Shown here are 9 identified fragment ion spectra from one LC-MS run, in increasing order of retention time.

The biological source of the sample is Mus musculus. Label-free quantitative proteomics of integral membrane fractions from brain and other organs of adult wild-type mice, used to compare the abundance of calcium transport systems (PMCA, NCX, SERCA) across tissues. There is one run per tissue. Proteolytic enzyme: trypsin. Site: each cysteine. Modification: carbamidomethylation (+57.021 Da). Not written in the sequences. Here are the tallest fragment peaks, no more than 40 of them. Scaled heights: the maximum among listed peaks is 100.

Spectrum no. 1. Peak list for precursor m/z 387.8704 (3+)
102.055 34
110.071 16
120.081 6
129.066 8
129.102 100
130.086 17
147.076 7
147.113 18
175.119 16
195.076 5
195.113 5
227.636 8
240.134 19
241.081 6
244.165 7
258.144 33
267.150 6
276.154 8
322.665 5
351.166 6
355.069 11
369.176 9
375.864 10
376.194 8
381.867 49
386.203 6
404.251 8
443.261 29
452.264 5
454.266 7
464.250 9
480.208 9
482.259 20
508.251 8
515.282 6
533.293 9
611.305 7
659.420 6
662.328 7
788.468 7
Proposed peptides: {"EEKIEEKEK": "high"}
Modified residues: none; Calculated monoisotopic mass: 1160.5925 Da; Mass error: -2.7 ppm; Taxon: Mus musculus
Fragment annotation: a1 102.055, y1-H2O 129.102, y1-NH3 130.086, y1 147.113, b2-H2O 241.081, y2-H2O 258.144, y4^2 267.150, y2 276.154, y5-H2O^2 322.665, b3-H2O 369.176, p-H2O^3 381.867, y3 404.251, y7-H2O^2 443.261, y7^2 452.264, b4-H2O 482.259, b8^2 508.251, y4-H2O 515.282, y4 533.293, b5-H2O 611.305, y5 662.328

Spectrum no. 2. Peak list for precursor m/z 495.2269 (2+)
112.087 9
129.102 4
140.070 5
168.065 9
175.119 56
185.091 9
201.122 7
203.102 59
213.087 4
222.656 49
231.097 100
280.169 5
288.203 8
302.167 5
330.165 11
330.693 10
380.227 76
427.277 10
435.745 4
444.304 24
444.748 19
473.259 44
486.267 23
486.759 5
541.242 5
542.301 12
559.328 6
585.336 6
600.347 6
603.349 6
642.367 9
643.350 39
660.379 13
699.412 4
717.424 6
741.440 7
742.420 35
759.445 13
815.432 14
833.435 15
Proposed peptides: {"TENVM[Oxidation]HSR": "fairly high"}
Modified residues: oxidation on M5; Calculated monoisotopic mass: 988.4396 Da; Mass error: -0.4 ppm; Taxon: Mus musculus
Fragment annotation: R-NH3 immonium 112.087, y1 175.119, a2 203.102, b2-H2O 213.087, b2 231.097
Probable second peptide in the scan: TEVTDLRR (2+, m/z 495.27): b3 330.165, y3 444.304, y4 559.328, y5 660.379, y6 759.445, b7 815.432

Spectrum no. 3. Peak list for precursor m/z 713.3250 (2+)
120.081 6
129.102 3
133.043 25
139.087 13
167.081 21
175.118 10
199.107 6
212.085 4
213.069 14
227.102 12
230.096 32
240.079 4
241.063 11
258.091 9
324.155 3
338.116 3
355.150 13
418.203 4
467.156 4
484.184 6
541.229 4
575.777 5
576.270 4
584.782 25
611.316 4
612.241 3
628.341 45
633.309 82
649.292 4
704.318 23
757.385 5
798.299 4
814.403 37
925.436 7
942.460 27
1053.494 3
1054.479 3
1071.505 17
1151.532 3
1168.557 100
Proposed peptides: {"CPPEQGEPLNER": "high"}
Modified residues: only the fixed ones; Calculated monoisotopic mass: 1424.6354 Da; Mass error: +0.0 ppm; Taxon: Mus musculus
Fragment annotation: a1 133.043, y1 175.118, int(PE-CO) 199.107, int(PE) 227.102, a2 230.096, b2-H2O 240.079, b2 258.091, int(PPE) 324.155, y3 418.203, b4 484.184, y10-H2O^2 575.777, y10-NH3^2 576.270, y10^2 584.782, y5-NH3 611.316, b5 612.241, y5 628.341, y11^2 633.309, p-H2O^2 704.318, y6 757.385, b7 798.299, y7 814.403, y8-NH3 925.436, y8 942.460, y9-H2O 1053.494, y9-NH3 1054.479, y9 1071.505, y10-NH3 1151.532, y10 1168.557

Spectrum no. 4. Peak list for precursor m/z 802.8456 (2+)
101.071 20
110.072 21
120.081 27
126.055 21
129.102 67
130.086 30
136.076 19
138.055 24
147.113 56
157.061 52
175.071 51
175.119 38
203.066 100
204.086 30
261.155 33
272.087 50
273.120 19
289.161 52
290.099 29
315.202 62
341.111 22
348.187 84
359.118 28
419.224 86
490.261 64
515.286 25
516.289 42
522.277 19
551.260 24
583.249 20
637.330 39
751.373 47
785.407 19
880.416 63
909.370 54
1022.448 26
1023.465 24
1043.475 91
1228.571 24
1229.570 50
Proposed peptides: {"SDSSGQYENFAASNK": "high"}
Modified residues: none; Calculated monoisotopic mass: 1603.6750 Da; Mass error: +1.0 ppm; Taxon: Mus musculus
Fragment annotation: Q immonium 101.071, F immonium 120.081, y1-H2O 129.102, y1-NH3 130.086, Y immonium 136.076, y1 147.113, a2 175.071, b2 203.066, y2 261.155, b3-H2O 272.087, int(SGQ) 273.120, b3 290.099, y3 348.187, b4-H2O 359.118, y4 419.224, y5 490.261, y6 637.330, y7 751.373, y8 880.416, y9 1043.475

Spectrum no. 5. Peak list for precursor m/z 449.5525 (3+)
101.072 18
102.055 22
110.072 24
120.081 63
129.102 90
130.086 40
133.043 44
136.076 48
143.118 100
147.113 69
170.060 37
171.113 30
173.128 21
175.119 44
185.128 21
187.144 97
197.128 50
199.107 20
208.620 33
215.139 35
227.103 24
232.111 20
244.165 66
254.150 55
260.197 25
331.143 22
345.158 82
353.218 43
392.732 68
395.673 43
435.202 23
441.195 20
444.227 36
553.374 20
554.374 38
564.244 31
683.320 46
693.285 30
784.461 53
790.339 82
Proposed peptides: {"IACVLPEECQK": "high"}
Modified residues: only the fixed ones; Calculated monoisotopic mass: 1345.6370 Da; Mass error: -1.0 ppm; Taxon: Mus musculus
Fragment annotation: Q immonium 101.072, E immonium 102.055, y1-H2O 129.102, y1-NH3 130.086, C(cam) immonium 133.043, y1 147.113, b2 185.128, int(ACV) 331.143, b3 345.158, y6^2 395.673, y3 435.202, b4 444.227, y4 564.244, y5 693.285, y6 790.339

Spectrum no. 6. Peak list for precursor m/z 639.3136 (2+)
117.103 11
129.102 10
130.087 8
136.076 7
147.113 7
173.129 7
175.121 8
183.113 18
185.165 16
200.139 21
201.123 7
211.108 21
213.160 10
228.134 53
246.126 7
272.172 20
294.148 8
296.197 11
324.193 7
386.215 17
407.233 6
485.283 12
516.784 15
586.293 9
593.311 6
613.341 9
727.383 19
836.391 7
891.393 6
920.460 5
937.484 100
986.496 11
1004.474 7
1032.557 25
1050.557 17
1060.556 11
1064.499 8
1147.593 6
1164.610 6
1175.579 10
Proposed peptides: {"VQEEAQWLM[Oxidation]K": "high"}
Modified residues: oxidation on M9; Calculated monoisotopic mass: 1276.6122 Da; Mass error: +0.4 ppm
Fragment annotation: y1-H2O 129.102, y1-NH3 130.087, y1 147.113, a2 200.139, b2-NH3 211.108, b2 228.134, y2 294.148, y3 407.233, y4 593.311, y8-CH4SO 986.496

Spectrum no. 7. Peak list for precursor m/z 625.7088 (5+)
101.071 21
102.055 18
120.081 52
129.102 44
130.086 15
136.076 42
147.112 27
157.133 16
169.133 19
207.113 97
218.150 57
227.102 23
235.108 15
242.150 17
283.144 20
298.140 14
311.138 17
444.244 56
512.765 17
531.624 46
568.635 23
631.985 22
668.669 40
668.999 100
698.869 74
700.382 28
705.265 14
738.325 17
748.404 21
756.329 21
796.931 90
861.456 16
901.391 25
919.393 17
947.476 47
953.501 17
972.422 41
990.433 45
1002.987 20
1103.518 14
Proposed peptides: {"SFSMHDLTAIQGDEPVGHRPYQTLPEAK": "fairly high"}
Modified residues: none; Calculated monoisotopic mass: 3123.5084 Da; Mass error: -0.2 ppm; Taxon: Mus musculus
Fragment annotation: Q immonium 101.071, E immonium 102.055, F immonium 120.081, y1-H2O 129.102, y1-NH3 130.086, Y immonium 136.076, y1 147.112, a2 207.113, y2 218.150, int(EP) 227.102, b2 235.108, int(IQ) 242.150, int(PEA) 298.140, y4 444.244, y14^3 531.624, y17^3 631.985, y12^2 698.869, b6 705.265, y13^2 748.404, y14^2 796.931, y15^2 861.456, b8-H2O 901.391, b8 919.393, y17^2 947.476, b9-H2O 972.422, b9 990.433, y18-NH3^2 1002.987, b10 1103.518

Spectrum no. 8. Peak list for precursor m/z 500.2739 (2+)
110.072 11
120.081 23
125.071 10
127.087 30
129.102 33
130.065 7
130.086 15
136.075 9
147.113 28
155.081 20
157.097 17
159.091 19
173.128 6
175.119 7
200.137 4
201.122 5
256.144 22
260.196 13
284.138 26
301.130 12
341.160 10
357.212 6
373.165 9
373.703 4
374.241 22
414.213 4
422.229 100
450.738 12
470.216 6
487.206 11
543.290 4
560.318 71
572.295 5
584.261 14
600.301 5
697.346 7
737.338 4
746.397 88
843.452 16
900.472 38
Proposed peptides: {"VGPWWNIK": "high"}
Modified residues: none; Calculated monoisotopic mass: 998.5338 Da; Mass error: -0.5 ppm; Taxon: Mus musculus
Fragment annotation: int(GP-CO) 127.087, a2 129.102, y1-NH3 130.086, y1 147.113, int(GP) 155.081, b2 157.097, W immonium 159.091, int(PW-CO) 256.144, y2 260.196, int(PW) 284.138, int(WN) 301.130, int(GPW) 341.160, y3-NH3 357.212, int(WW) 373.165, y5^2 373.703, y3 374.241, int(WNI) 414.213, y6^2 422.229, y7^2 450.738, int(PWW) 470.216, int(WWN) 487.206, y4-NH3 543.290, y4 560.318, int(PWWN) 584.261, int(PWWNI) 697.346, y5 746.397, y6 843.452, y7 900.472

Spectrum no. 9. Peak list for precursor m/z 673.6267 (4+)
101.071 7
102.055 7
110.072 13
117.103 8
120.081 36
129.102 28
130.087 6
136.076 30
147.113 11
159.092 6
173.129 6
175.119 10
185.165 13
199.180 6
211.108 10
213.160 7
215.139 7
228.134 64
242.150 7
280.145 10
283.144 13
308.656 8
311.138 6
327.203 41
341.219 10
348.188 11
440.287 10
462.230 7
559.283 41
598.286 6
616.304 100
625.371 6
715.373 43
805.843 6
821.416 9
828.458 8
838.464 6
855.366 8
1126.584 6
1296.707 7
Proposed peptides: {"VQVLQGLTFTLHPGTVTALVGPNGSGK": "fairly high"}
Modified residues: none; Calculated monoisotopic mass: 2690.4755 Da; Mass error: +0.8 ppm; Taxon: Mus musculus
Fragment annotation: Q immonium 101.071, H immonium 110.072, F immonium 120.081, y1-H2O 129.102, y1-NH3 130.087, y1 147.113, int(VL-CO) 185.165, b2-NH3 211.108, int(VL) 213.160, int(LT) 215.139, b2 228.134, int(LQ) 242.150, y6^2 280.145, y7^2 308.656, b3 327.203, int(QVL) 341.219, y4 348.188, b4 440.287, y5 462.230, y6 559.283, y7 616.304, b6 625.371, y8 715.373, y9 828.458, y26^2 1296.707